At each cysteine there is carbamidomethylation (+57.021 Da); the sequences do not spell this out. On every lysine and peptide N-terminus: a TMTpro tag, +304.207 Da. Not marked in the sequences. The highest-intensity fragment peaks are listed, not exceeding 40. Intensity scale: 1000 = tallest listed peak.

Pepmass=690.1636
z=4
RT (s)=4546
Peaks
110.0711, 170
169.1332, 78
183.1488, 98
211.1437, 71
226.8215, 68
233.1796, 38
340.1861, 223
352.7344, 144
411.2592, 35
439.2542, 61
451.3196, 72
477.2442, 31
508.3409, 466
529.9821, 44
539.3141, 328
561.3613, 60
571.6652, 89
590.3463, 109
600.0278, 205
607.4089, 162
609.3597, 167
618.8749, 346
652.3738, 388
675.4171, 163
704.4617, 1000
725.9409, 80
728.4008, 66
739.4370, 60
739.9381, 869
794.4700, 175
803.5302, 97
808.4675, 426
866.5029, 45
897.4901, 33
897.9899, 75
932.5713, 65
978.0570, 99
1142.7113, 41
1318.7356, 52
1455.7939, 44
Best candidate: GLDVKDLEHPIEVPVGK
Est. probability: 0.99
Modified residues: only the fixed ones | Formula: C107[13C]21H212N24[15N]6O35 | Theoretical neutral mass: 2756.6258 Da | Precursor error: -0.2 ppm | Backbone bonds with an ion: 13 of 16 | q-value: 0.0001 | Residues the ladder does not order: G1-D3, V4-K5
Assignments: 110.0711 (Imm-H); 183.1488 (internal PI-CO); 211.1437 (internal PI); 340.1861 (internal PIE); 352.7344 (y4^2); 439.2542 (internal PIEV); 451.3196 (y1); 477.2442 (internal LEHP); 508.3409 (y2); 539.3141 (b9^3); 561.3613 (b5^2); 571.6652 (b10^3); 590.3463 (b3); 607.4089 (y3); 609.3597 (b11^3); 618.8749 (b6^2); 652.3738 (b12^3); 675.4171 (b7^2); 704.4617 (y4); 739.9381 (b8^2); 803.5302 (y5); 808.4675 (b9^2); 932.5713 (y6); 978.0570 (b12^2); 1142.7113 (y8)

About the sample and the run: Enzyme used for proteolysis: trypsin. Mass spectrometer: Orbitrap Fusion Lumos.